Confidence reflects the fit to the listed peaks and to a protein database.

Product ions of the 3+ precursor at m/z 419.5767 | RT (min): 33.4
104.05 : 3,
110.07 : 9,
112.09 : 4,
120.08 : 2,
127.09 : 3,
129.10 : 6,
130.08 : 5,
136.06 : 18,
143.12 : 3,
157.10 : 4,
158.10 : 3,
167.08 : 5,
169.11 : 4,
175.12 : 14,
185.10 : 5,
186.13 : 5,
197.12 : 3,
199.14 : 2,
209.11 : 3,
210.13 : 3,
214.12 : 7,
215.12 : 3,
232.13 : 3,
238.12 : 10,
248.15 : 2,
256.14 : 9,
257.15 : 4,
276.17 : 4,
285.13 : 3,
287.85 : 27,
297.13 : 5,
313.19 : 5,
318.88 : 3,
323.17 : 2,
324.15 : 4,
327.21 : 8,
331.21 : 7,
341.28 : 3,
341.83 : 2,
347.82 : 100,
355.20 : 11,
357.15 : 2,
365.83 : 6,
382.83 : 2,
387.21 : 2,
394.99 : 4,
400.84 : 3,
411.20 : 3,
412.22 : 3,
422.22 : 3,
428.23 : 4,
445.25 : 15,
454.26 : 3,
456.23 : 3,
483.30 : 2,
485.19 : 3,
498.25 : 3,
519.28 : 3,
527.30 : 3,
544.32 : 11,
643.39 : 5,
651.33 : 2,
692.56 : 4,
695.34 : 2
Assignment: MKPSAVVVNVGR
Posterior probability: 90%
Mods: none | Monoisotopic mass: 1255.7071 Da | Explained intensity: 16% | Protein match: Uncharacterized protein Cgl2355/cg2587 (Cgl2355, P0C1E8) | Position in protein: 206-217 | Residues the ladder does not order: M1-V6, V10-G11
Fragment assignments:
175.12,y1
331.21,y3
445.25,y4
544.32,y5
643.39,y6
158.10,y1-NH3
428.23,y4-NH3
527.30,y5-NH3
104.05,imm. M
112.09,imm. R-NH3

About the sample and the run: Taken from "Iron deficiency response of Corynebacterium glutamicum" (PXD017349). Sample source (organism): Corynebacterium glutamicum ATCC 13032. Sample conditions: strain: ATCC 13032; genotype: wild type; material: cells; medium: glucose minimal medium; time: late exponential phase; treatment: regular iron; dose: 36 µM iron. Protease: trypsin. MS instrument: TripleTOF 6600.